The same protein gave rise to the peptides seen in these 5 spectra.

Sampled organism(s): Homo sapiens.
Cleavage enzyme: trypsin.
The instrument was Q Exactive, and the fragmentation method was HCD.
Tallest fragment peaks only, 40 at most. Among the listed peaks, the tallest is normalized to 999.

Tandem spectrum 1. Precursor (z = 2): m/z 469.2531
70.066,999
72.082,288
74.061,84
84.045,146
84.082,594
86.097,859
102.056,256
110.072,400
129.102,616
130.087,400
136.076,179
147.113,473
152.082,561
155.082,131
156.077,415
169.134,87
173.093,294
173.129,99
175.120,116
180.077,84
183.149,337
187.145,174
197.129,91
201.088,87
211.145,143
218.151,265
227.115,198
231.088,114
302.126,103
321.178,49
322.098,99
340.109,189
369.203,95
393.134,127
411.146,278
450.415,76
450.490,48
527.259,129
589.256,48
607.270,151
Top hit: (ac)-HC(cam)APVLAK (prob. 90%)
Peak assignments:
70.066,999 Imm-P
72.082,288 Imm-V
74.061,84 ?
84.045,146 ?
84.082,594 Imm-K-NH3
86.097,859 Imm-L/I
102.056,256 ?
110.072,400 Imm-H
129.102,616 y1-H2O
130.087,400 y1-NH3
136.076,179 ?
147.113,473 y1
152.082,561 a1
155.082,131 ?
156.077,415 ?
169.134,87 internal-PV-CO
173.093,294 ?
173.129,99 ?
175.120,116 ?
180.077,84 b1
183.149,337 ?
187.145,174 ?
197.129,91 internal-PV
201.088,87 ?
211.145,143 ?
218.151,265 y2
227.115,198 ?
231.088,114 ?
302.126,103 ?
321.178,49 ?
322.098,99 b2-H2O
340.109,189 b2
369.203,95 ?
393.134,127 b3-H2O
411.146,278 b3
450.415,76 ?
450.490,48 ?
527.259,129 ?
589.256,48 b5-H2O
607.270,151 b5

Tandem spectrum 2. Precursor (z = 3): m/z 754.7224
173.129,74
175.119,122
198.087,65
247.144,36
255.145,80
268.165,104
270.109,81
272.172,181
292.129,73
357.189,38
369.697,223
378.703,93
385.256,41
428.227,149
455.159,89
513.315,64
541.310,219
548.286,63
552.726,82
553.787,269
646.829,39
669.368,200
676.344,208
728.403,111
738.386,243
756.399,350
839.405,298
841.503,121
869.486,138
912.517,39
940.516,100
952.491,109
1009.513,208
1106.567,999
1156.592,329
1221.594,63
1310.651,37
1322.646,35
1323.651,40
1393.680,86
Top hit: RAEALQSIATDPGLYQM(diox)LPR (prob. 90%)
Peak assignments:
173.129,74 ?
175.119,122 y1
198.087,65 ?
247.144,36 ?
255.145,80 y2-NH3
268.165,104 internal-PGL
270.109,81 internal-DPG
272.172,181 y2
292.129,73 internal-YQ
357.189,38 b3
369.697,223 b7-H2O++
378.703,93 b7++
385.256,41 y3
428.227,149 b4
455.159,89 internal-YQM(diox)
513.315,64 a5
541.310,219 b5
548.286,63 y4
552.726,82 ?
553.787,269 y9++
646.829,39 b13-H2O++
669.368,200 b6
676.344,208 y5
728.403,111 a7
738.386,243 b7-H2O
756.399,350 b7
839.405,298 y6
841.503,121 ?
869.486,138 b8
912.517,39 ?
940.516,100 b9
952.491,109 y7
1009.513,208 y8
1106.567,999 y9
1156.592,329 b11
1221.594,63 y10
1310.651,37 ?
1322.646,35 y11
1323.651,40 y11 13C
1393.680,86 y12

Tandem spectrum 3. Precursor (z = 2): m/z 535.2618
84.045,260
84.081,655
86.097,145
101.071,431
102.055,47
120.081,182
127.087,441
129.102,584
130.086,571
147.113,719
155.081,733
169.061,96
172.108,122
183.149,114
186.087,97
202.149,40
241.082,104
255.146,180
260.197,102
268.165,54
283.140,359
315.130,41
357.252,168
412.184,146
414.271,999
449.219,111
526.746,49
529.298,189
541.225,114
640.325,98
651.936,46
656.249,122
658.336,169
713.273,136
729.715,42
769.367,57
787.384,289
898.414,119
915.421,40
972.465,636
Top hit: PGQEEDGPLK (prob. 99%)
Peak assignments:
84.045,260 Imm-E-H2O
84.081,655 Imm-K-NH3
86.097,145 Imm-L/I
101.071,431 Imm-Q
102.055,47 Imm-E
120.081,182 ?
127.087,441 a2
129.102,584 y1-H2O
130.086,571 y1-NH3
147.113,719 y1
155.081,733 b2
169.061,96 ?
172.108,122 ?
183.149,114 ?
186.087,97 internal-GQ
202.149,40 ?
241.082,104 ?
255.146,180 a3
260.197,102 y2
268.165,54 internal-GPL
283.140,359 b3
315.130,41 internal-GQE
357.252,168 y3
412.184,146 b4
414.271,999 y4
449.219,111 y8-H2O++
526.746,49 parent-NH3++
529.298,189 y5
541.225,114 b5
640.325,98 y6-H2O
651.936,46 ?
656.249,122 b6
658.336,169 y6
713.273,136 b7
729.715,42 ?
769.367,57 y7-H2O
787.384,289 y7
898.414,119 y8-NH3
915.421,40 ?
972.465,636 y9

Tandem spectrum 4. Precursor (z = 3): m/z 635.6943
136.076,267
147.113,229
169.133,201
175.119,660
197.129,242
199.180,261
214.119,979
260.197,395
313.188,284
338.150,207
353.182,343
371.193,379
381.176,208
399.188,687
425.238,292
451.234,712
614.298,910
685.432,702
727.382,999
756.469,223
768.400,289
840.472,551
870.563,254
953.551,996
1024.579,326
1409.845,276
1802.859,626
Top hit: VNVVQNNLALLIYLM(diox)R (prob. 90%)
Peak assignments:
136.076,267 Imm-Y
147.113,229 ?
169.133,201 ?
175.119,660 y1
197.129,242 ?
199.180,261 ?
214.119,979 b2
260.197,395 ?
313.188,284 b3
338.150,207 y2
353.182,343 ?
371.193,379 ?
381.176,208 ?
399.188,687 ?
425.238,292 ?
451.234,712 y3
614.298,910 y4
685.432,702 ?
727.382,999 y5
756.469,223 ?
768.400,289 b7
840.472,551 y6
870.563,254 ?
953.551,996 y7
1024.579,326 y8
1409.845,276 ?
1802.859,626 ?

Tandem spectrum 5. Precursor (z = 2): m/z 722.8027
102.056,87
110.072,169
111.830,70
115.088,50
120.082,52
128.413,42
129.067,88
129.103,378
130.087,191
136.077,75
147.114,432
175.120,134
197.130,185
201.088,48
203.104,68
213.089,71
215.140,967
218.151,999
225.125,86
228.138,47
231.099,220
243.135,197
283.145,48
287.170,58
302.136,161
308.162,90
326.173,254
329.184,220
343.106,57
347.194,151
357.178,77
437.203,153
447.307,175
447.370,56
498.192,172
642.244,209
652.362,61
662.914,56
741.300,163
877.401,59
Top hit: EITEAC(cam)VGSC(triox)EAK (prob. 90%)
Peak assignments:
102.056,87 a1
110.072,169 ?
111.830,70 ?
115.088,50 ?
120.082,52 ?
128.413,42 ?
129.067,88 ?
129.103,378 y1-H2O
130.087,191 y1-NH3
136.077,75 ?
147.114,432 y1
175.120,134 ?
197.130,185 ?
201.088,48 internal-EA
203.104,68 internal-TE-CO
213.089,71 internal-TE-H2O
215.140,967 a2
218.151,999 y2
225.125,86 b2-H2O
228.138,47 ?
231.099,220 internal-TE
243.135,197 b2
283.145,48 ?
287.170,58 ?
302.136,161 internal-TEA
308.162,90 ?
326.173,254 b3-H2O
329.184,220 y3-H2O
343.106,57 ?
347.194,151 y3
357.178,77 ?
437.203,153 ?
447.307,175 ?
447.370,56 ?
498.192,172 y4
642.244,209 y6
652.362,61 ?
662.914,56 ?
741.300,163 ?
877.401,59 ?

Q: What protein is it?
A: Transcription initiation factor TFIID subunit 6 (TAF6, P49848).

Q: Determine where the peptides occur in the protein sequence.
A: PGQEEDGPLK (170-179), EITEACVGSCEAK (226-238), RAEALQSIATDPGLYQMLPR (239-258), VNVVQNNLALLIYLMR (269-284), HCAPVLAK (430-437).

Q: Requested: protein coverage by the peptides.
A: The covered part amounts to 67 of 677 residues (10%).